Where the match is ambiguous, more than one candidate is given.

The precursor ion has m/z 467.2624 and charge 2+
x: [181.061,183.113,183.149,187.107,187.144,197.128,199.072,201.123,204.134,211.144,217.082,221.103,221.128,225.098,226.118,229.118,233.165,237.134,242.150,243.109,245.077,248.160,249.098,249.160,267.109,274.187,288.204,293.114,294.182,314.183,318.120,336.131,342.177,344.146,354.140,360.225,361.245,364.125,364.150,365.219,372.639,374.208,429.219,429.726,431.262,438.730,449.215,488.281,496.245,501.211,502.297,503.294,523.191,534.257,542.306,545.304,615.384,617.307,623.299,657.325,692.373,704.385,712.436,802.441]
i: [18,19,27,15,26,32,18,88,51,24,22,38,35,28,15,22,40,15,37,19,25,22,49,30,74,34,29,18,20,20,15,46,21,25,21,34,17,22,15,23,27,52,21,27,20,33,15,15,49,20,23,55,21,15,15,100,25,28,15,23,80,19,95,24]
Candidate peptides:
#1 AGLFGGAGVGK [99%]
PTMs: none
Molecular formula: C42H68N12O12
Precursor error: +2.4 ppm
Matched intensity: 18%
Source protein: ATP synthase subunit beta 1 (atpD1, Q8KDL4)
Protein positions: 150-160
Species: Chlorobaculum tepidum
Precursor neutral mass: 932.510 Da
Stretches of unproven order: A1-L3, G8-V9, G10-K11
Identified fragments: y2 at 204.13, y4 at 360.23, y5 at 431.26, y6 at 488.28, y7 at 545.30, y8 at 692.37, b3 at 242.15, y2-NH3 at 187.11

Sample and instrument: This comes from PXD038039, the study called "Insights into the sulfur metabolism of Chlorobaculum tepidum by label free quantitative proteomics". The biological material was derived from Chlorobaculum tepidum TLS. Proteins were subjected to digestion with trypsin. Fragmentation: HCD.